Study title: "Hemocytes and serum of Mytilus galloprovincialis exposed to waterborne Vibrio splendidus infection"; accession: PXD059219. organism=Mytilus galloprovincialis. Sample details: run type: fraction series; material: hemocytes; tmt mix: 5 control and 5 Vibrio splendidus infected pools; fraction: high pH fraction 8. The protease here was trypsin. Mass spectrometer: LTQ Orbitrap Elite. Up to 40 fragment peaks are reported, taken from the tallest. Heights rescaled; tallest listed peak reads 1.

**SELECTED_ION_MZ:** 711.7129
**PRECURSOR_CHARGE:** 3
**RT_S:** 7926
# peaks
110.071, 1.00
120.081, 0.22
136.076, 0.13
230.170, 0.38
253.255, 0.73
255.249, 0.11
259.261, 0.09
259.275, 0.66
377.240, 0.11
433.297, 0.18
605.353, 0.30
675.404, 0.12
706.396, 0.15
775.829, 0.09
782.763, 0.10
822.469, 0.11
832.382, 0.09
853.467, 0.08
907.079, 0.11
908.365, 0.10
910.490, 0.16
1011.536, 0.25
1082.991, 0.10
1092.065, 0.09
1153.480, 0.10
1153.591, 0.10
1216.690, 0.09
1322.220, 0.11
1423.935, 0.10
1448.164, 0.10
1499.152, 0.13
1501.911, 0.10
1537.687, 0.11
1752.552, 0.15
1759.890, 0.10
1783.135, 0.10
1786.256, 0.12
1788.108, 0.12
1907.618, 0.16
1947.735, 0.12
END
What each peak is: y2+ +GK[+229.1629] = 433.297 | y4+ +NQ = 675.404 | y5+ +F = 822.469 | b1+ +[+229.1629]-F = 377.240 | b3+ +ID = 605.353 | b4+ +T = 706.396 | b5+ +F = 853.467 | b6+ +G = 910.490 | b7+ +T = 1011.536 | immonium H = 110.071 | immonium F = 120.081 | immonium Y = 136.076 | cleaved tag = 230.170
Ranking: {"[+229.1629]-FIDTFGTHYFNQGK[+229.1629]": "99%"}
PTMs: a TMT 6/10/11-plex tag on the N-terminus and a TMT 6/10/11-plex tag on K14; Explained intensity: 44%; Species: Mytilus galloprovincialis; Residues the ladder does not order: I2-D3, H8-Y9, N11-Q12, G13-K14